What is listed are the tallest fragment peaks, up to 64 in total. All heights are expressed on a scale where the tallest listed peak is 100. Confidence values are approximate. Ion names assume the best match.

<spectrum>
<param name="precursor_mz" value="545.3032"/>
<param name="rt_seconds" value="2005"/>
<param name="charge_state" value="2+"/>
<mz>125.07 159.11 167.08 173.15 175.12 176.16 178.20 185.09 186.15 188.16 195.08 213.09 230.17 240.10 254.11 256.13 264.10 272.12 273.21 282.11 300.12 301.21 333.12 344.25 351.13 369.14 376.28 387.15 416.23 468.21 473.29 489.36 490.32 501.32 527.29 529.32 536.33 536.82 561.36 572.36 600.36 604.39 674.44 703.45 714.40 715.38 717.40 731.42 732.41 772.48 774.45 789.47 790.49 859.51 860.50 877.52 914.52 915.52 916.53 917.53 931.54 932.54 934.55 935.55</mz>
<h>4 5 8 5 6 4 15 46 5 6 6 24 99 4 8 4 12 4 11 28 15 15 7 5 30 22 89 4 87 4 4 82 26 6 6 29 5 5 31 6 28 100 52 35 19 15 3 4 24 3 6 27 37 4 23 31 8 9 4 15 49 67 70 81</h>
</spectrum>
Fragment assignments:
y3	604.39
tag ion	230.17
y1	376.28
y2	489.36
a2	185.09
y5	790.49
y4	703.45
y6	877.52
b3-H2O	282.11
b2	213.09
b4-H2O	369.14
b3	300.12
b2-H2O	195.08
a3	272.12
b4	387.15
b5-H2O	468.21
y6-H2O	859.51
y5-H2O	772.48
Top hit: DPSSVDIK(+229.16)
Probability: 0.99
Also possible: -
Modifications: a TMT 6/10/11-plex tag on K8
Chemical formula: C44[13C]4H81N10[15N]O17
Mass error: +0.2 ppm
Explained intensity: 42%
Bonds covered: 6 of 7
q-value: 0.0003
Protein match: Tyrosine-protein phosphatase non-receptor type 1 (Ptpn1, P35821)

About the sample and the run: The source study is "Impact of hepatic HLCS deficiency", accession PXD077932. Sampled organism(s): Mus musculus. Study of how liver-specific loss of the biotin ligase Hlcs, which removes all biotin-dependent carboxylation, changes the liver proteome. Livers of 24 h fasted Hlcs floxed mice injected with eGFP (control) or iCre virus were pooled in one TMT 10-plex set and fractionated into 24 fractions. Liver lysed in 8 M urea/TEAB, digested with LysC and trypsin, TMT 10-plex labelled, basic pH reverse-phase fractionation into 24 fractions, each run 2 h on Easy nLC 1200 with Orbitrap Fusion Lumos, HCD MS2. The sample: run type: fraction series; material: liver; genotype: Hlcs floxed; time: 24 h fasted; tmt mix: eGFP-injected control and iCre-injected Hlcs liver knockout; fraction: 4. Cleavage enzyme: trypsin. The measurements used Orbitrap Fusion Lumos as the mass spectrometer and HCD for fragmentation.